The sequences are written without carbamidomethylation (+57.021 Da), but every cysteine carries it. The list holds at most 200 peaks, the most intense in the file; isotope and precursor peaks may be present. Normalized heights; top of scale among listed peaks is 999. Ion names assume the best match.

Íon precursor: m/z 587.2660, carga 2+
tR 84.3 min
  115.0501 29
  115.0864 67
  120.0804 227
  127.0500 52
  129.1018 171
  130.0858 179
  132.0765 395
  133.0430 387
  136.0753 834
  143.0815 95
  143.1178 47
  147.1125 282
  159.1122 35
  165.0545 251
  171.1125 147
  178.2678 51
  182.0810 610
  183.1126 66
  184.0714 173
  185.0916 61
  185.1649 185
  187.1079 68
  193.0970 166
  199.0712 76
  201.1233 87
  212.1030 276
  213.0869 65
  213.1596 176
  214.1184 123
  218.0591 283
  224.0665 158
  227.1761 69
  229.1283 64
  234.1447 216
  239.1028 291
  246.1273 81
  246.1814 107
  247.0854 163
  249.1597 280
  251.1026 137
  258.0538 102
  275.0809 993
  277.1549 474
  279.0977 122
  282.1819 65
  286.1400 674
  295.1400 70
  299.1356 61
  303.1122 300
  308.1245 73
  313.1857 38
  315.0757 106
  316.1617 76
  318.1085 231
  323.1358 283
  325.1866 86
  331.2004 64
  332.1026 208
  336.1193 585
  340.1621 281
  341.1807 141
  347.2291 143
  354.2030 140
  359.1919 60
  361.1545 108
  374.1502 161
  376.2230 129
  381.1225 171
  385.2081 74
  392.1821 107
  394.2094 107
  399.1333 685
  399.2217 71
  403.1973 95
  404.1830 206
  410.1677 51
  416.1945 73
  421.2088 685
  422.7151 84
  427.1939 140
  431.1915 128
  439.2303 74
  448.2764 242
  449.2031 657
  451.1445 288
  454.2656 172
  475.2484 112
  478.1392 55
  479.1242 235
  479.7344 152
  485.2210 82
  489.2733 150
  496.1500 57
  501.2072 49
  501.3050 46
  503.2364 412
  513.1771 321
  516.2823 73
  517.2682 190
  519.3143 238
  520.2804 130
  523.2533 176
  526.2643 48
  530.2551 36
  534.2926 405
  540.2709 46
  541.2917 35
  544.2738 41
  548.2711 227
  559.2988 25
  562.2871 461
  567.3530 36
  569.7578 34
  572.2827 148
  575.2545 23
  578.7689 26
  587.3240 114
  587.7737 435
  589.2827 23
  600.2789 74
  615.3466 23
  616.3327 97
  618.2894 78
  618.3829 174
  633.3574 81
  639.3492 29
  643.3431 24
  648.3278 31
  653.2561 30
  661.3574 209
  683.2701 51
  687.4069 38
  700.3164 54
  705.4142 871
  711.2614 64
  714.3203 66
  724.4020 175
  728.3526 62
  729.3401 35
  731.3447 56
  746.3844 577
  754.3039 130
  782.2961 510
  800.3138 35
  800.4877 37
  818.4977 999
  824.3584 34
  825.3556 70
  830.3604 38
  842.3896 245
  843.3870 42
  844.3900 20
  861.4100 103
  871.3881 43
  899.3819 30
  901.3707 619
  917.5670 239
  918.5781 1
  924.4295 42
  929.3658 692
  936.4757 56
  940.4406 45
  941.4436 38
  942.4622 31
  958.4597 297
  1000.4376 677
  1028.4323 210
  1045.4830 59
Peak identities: 133.04: C(cam) immonium, 136.08: Y immonium, 143.12: a2, 171.11: b2, 182.08: y1, 239.10: y2, 286.14: b3, 381.12: y3-H2O, 399.13: y3, 421.21: a4, 431.19: b4-H2O, 449.20: b4, 496.15: y4-NH3, 513.18: y4, 534.29: a5, 544.27: b5-H2O, 562.29: b5, 633.36: a6, 643.34: b6-H2O, 661.36: b6
Match: LGDYLVNCGY
Confidence: firm, 99%
Modified residues: only the fixed ones
Calculated monoisotopic mass: 1172.5172 Da
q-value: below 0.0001
From protein: Profilin (g.13870, A0A1B6GYU7)
Position in protein: 117-126
Precursor neutral mass: 1172.517 Da
Order not shown by the fragments: L1-G2

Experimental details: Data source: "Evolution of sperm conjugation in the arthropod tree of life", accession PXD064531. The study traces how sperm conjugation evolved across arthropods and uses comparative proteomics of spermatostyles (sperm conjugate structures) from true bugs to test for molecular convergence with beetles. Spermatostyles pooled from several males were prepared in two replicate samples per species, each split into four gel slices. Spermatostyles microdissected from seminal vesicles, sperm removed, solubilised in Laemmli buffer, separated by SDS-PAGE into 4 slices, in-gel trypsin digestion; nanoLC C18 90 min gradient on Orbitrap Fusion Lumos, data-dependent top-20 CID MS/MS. Recorded for this sample: organism: Cuerna striata; material: spermatostyles (pooled from several males); extract: SDS-PAGE gel slice, in-gel tryptic digest; fraction: gel slice 4. The digesting enzyme was trypsin. Recorded on Orbitrap Fusion Lumos.